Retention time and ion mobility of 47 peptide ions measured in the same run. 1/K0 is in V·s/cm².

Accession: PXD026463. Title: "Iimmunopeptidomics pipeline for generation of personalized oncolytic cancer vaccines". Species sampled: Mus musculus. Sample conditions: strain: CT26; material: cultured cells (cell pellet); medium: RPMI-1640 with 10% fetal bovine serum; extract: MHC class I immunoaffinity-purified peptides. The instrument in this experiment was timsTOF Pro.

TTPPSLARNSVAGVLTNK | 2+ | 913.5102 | 17.4 min | 1.220
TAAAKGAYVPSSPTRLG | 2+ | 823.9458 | 13.7 min | 1.126
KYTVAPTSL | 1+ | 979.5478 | 15.6 min | 1.093
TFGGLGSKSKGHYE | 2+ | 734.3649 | 9.9 min | 1.091
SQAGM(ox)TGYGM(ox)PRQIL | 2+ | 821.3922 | 15.9 min | 1.087
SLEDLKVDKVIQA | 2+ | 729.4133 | 20.1 min | 1.055
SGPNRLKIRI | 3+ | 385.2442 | 11.9 min | 0.768
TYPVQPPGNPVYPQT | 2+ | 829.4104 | 21.2 min | 1.068
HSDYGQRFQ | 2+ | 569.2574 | 8.8 min | 0.881
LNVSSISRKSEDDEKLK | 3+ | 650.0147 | 11.5 min | 0.967
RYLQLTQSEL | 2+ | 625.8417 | 19.6 min | 0.947
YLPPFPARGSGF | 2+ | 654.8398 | 22.4 min | 0.955
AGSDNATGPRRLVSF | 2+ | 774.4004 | 15.8 min | 1.053
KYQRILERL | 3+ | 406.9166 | 12.4 min | 0.773
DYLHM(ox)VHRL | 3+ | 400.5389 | 13.2 min | 0.746
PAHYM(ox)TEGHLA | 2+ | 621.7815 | 10.5 min | 0.956
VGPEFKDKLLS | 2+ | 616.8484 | 17.3 min | 0.971
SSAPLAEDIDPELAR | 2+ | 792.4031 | 21.5 min | 1.054
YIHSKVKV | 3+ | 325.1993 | 9.0 min | 0.704
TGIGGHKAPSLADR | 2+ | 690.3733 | 10.3 min | 1.020
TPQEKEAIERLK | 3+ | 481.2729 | 10.7 min | 0.806
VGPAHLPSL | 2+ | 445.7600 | 19.4 min | 0.802
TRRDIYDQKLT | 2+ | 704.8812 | 10.7 min | 1.010
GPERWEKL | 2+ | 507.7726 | 13.8 min | 0.870
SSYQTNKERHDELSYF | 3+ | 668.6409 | 16.6 min | 0.876
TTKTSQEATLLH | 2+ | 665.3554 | 10.7 min | 1.030
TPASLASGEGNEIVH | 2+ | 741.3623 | 16.0 min | 0.993
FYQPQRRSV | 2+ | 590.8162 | 10.4 min | 0.935
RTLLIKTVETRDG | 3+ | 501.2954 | 12.3 min | 0.855
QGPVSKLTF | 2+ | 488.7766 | 17.6 min | 0.837
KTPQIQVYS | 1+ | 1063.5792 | 15.7 min | 1.152
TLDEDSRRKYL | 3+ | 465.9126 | 11.2 min | 0.761
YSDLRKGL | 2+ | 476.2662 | 15.3 min | 0.836
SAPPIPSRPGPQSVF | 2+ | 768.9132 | 20.3 min | 1.051
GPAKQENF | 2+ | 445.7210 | 0.4 min | 0.799
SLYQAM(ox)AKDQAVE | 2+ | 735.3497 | 13.1 min | 1.023
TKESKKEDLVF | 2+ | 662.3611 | 11.2 min | 0.993
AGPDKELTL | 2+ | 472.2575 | 15.9 min | 0.824
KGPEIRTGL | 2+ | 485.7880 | 11.8 min | 0.859
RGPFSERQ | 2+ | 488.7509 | 11.6 min | 0.836
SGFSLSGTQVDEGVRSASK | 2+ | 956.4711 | 16.4 min | 1.228
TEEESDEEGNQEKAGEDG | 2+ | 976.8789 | 9.2 min | 1.112
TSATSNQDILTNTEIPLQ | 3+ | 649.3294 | 25.3 min | 0.917
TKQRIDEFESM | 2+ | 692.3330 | 12.0 min | 0.998
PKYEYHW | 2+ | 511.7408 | 13.9 min | 0.866
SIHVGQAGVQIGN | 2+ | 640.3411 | 17.6 min | 0.969
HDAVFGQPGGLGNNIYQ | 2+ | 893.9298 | 20.8 min | 1.103